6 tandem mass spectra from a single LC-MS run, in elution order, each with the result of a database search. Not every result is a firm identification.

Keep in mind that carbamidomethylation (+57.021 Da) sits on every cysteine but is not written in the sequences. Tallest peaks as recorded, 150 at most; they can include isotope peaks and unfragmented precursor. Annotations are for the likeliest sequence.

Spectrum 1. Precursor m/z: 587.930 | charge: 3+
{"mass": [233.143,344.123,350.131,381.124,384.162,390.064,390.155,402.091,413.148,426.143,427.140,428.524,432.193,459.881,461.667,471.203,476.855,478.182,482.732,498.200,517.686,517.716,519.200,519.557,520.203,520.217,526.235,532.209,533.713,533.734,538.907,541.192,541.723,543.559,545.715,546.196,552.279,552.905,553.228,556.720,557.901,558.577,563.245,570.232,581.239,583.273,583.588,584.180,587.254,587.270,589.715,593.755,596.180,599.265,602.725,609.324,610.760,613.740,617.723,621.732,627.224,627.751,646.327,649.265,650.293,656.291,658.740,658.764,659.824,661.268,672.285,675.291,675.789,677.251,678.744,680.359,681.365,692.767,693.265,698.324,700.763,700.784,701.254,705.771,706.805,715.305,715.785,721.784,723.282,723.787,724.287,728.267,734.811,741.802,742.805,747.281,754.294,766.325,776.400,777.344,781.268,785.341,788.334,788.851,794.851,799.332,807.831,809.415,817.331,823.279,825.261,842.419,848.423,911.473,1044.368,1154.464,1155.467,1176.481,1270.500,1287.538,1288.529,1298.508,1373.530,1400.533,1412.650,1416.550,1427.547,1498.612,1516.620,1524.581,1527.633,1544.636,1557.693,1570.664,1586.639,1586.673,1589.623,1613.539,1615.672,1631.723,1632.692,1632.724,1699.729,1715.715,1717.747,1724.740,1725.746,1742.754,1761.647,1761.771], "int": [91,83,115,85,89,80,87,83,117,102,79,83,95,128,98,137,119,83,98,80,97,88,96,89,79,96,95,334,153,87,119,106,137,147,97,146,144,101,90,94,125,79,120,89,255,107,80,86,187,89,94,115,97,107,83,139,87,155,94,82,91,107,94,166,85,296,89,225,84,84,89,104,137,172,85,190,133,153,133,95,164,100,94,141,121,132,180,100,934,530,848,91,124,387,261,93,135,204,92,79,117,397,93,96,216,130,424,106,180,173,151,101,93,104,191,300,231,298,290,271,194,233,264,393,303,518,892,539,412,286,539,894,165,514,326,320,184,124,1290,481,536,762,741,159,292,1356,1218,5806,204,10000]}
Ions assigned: none made
Rank 1: unknown

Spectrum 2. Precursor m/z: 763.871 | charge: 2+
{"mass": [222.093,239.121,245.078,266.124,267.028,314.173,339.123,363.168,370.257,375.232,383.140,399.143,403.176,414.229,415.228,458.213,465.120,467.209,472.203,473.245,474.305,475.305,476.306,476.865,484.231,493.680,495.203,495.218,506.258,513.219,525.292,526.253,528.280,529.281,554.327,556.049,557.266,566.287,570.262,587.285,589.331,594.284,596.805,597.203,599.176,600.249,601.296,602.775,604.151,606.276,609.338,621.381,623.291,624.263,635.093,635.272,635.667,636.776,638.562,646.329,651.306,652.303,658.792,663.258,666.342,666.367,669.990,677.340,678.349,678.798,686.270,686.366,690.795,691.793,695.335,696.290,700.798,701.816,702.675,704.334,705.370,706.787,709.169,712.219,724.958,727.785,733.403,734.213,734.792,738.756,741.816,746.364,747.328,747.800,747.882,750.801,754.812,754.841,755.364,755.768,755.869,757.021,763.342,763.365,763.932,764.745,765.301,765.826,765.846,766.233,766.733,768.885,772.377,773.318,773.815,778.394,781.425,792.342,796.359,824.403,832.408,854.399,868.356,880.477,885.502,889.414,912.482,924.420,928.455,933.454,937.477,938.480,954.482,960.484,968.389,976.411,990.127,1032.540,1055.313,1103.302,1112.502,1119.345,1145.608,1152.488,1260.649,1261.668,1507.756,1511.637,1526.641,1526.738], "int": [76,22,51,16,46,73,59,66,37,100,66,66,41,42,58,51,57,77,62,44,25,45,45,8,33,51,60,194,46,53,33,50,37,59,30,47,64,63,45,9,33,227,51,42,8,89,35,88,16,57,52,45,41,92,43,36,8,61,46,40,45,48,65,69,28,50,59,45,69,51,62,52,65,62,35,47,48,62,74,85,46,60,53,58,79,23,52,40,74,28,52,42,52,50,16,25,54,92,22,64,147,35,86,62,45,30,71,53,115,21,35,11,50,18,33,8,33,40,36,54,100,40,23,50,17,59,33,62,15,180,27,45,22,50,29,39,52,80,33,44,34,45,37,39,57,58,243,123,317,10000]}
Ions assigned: y3 = 375.232, b4 = 495.218, a5 = 566.287, y5 = 589.331, b5 = 594.284, b6 = 695.335, precursor-NH3++ = 755.364, y7 = 832.408, y8 = 933.454, y10 = 1145.608, precursor = 1526.738
Rank 1: HEDIVTQDDVSIR
Match confidence: fairly high, 90%

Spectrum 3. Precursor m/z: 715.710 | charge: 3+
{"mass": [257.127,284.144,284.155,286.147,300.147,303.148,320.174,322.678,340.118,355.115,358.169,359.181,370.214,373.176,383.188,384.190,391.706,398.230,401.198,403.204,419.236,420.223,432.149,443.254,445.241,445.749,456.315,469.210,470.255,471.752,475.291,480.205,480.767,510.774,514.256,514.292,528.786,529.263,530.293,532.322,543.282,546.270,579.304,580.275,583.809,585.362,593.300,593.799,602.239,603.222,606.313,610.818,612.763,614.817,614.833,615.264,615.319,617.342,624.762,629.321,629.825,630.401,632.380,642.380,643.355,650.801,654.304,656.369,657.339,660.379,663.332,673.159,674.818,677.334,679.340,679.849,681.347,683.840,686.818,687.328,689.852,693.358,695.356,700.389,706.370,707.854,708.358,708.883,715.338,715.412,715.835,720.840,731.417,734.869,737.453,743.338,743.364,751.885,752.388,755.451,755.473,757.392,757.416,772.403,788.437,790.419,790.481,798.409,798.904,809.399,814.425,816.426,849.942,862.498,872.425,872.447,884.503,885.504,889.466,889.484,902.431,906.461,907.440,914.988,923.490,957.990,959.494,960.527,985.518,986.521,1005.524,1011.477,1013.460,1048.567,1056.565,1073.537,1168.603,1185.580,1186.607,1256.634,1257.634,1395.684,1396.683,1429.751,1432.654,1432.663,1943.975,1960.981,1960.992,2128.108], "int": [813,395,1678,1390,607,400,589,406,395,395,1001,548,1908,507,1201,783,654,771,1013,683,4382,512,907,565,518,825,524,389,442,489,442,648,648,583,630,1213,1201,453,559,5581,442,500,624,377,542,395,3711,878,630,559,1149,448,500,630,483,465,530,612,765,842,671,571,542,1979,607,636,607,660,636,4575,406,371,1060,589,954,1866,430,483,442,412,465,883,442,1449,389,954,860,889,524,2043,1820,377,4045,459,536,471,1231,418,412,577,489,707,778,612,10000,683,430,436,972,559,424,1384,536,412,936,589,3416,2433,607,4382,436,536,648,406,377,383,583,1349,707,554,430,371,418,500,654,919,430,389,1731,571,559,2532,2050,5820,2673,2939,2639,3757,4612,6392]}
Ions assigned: none made
Rank 1: no confident match

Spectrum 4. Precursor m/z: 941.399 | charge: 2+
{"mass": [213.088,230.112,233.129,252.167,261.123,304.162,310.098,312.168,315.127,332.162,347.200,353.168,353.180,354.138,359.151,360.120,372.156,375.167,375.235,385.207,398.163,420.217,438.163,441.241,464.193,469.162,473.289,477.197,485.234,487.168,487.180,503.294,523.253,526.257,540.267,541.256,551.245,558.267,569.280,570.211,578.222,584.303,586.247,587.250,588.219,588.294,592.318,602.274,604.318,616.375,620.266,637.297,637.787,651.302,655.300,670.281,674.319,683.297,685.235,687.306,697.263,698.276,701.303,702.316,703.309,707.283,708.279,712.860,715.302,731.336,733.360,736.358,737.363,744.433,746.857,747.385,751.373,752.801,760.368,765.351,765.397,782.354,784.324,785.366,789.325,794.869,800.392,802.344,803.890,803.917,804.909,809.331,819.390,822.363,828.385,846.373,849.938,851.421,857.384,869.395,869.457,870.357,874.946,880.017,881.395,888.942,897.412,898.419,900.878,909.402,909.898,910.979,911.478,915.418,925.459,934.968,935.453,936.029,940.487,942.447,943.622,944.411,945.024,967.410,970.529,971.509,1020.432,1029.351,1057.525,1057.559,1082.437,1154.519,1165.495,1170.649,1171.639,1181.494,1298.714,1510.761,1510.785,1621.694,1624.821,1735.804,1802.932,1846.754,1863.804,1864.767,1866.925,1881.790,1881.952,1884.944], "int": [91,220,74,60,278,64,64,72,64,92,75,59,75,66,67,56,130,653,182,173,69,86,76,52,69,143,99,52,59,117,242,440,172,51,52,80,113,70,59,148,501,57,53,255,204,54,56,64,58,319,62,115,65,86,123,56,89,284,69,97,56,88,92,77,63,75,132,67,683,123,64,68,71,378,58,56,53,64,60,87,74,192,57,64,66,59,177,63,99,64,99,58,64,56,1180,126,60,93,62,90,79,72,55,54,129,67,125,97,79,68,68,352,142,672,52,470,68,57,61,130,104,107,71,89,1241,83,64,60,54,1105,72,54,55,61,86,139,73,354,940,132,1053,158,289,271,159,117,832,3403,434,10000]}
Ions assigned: y2 = 304.162, b4-H2O = 354.138, b4 = 372.156, y3 = 464.193, b5-H2O = 469.162, b5 = 487.180, b6-H2O = 570.211, b6 = 588.219, b7-H2O = 683.297, b7 = 701.303, y5 = 707.283, b8-H2O = 782.354, b8 = 800.392, y6-H2O = 802.344, y14-H2O++ = 846.373, b9-H2O = 897.412, b9-H2O iso1 = 898.419, b9 = 915.418, y7 = 967.410, y8 = 1082.437, y9 = 1181.494, y13-NH3 = 1621.694
Rank 1: GDAQDTIVDM(+15.99)LENCER
Match confidence: medium, 75%
Competing matches: anything else (very low, 25%)

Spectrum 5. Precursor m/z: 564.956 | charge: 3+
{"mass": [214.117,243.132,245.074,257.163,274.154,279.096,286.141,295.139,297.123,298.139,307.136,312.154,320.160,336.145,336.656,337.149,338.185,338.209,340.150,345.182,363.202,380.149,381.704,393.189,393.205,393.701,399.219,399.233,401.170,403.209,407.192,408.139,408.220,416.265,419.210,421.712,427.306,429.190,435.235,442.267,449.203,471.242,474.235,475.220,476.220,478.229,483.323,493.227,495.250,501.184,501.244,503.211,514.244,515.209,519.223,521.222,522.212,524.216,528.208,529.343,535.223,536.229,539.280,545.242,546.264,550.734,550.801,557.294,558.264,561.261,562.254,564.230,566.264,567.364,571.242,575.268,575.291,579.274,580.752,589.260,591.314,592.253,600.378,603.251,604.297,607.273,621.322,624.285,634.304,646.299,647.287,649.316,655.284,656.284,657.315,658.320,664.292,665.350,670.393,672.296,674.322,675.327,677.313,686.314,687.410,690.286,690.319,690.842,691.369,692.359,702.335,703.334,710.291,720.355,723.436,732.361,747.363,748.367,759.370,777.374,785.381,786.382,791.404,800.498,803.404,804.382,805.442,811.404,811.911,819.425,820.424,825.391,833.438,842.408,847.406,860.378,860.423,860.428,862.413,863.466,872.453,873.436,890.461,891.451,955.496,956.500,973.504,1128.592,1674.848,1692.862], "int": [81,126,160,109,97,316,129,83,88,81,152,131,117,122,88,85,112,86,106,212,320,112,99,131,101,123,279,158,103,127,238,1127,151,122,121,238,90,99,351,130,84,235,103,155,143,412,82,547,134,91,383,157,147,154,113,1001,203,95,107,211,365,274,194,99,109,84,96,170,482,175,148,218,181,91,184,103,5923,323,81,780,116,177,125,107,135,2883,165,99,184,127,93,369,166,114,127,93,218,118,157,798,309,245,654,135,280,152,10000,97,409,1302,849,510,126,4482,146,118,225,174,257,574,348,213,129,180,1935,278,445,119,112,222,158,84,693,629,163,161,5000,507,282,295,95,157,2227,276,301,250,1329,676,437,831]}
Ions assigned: int(EI) = 243.132, int(DE) = 245.074, int(YD) = 279.096, int(GLD) = 286.141, y6-H2O++ = 336.656, y2 = 338.185, b3 = 363.202, y7-H2O++ = 393.205, int(KYD) = 407.192, int(YDE) = 408.139, b7-H2O++ = 408.220, y8-H2O++ = 421.712, y3 = 435.235, int(DEIL) = 471.242, b4 = 478.229, y4-NH3 = 501.244, int(YDEI) = 521.222, y5-NH3 = 558.264, y5 = 575.291, a5 = 579.274, b5-H2O = 589.260, b5 = 607.273, y12-NH3++ = 657.315, y6 = 690.319, a6 = 692.359, b6-H2O = 702.335, b6-H2O iso1 = 703.334, b6 = 720.355, y13++ = 747.363, y7 = 803.404, a7 = 805.442, y14++ = 811.404, y14++ iso1 = 811.911, b7 = 833.438, y8-H2O = 842.408, y8 = 860.428, b8-H2O = 872.453, b8-NH3 = 873.436, b8 = 890.461, y9-H2O = 955.496, y9-H2O iso1 = 956.500, y9 = 973.504, precursor = 1692.862
Rank 1: AKYDEILGLDGT(-18.01)PYR
Match confidence: fairly high, 90%

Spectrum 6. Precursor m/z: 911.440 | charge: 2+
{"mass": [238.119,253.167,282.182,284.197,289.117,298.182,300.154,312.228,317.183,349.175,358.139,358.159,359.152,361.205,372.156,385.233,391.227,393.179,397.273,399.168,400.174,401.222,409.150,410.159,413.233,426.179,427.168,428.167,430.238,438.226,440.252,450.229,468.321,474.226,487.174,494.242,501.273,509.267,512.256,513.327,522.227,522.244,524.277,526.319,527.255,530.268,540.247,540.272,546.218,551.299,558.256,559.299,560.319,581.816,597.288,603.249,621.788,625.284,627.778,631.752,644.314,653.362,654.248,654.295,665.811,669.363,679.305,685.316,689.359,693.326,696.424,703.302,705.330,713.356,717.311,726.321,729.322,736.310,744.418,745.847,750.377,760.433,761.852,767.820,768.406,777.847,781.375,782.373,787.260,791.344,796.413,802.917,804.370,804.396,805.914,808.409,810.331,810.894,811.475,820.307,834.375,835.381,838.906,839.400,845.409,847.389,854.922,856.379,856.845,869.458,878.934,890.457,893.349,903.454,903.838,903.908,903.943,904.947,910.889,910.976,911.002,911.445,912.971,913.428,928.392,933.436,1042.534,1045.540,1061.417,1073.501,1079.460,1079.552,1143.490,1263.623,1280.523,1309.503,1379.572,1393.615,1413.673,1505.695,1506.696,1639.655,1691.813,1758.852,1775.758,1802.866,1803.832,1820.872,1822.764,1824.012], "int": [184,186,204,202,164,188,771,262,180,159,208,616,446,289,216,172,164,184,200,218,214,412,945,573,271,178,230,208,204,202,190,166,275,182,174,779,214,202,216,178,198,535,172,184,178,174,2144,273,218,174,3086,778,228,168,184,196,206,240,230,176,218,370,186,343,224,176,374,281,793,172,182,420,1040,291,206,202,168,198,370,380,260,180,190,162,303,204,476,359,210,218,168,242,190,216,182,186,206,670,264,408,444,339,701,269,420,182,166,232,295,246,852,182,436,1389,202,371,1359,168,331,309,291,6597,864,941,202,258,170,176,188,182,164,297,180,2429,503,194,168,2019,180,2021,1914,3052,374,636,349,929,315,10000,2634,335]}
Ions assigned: y3 = 349.175, b3 = 358.139, b4-H2O = 427.168, b5-H2O = 540.247, y9++ = 540.272, b5 = 558.256, y5 = 559.299, precursor-CH4SO++ = 878.934, y9 = 1079.552, y11 = 1263.623, y15 = 1691.813, precursor = 1820.872
Rank 1: EPMSLPSPIYM(+15.99)PIDSK via the M+1 peak
Match confidence: very low, 25%
Competing matches: anything else (medium, 75%)

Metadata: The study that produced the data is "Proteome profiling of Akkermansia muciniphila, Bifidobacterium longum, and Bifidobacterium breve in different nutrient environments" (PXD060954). The analysed material came from Akkermansia muciniphila ATCC BAA-835. The sample: strain: ATCC BAA-835; treatment: monoculture; medium: BHI base medium; material: cell pellet; time: 24 h. Proteins were digested with trypsin. The measurements were made on timsTOF Pro.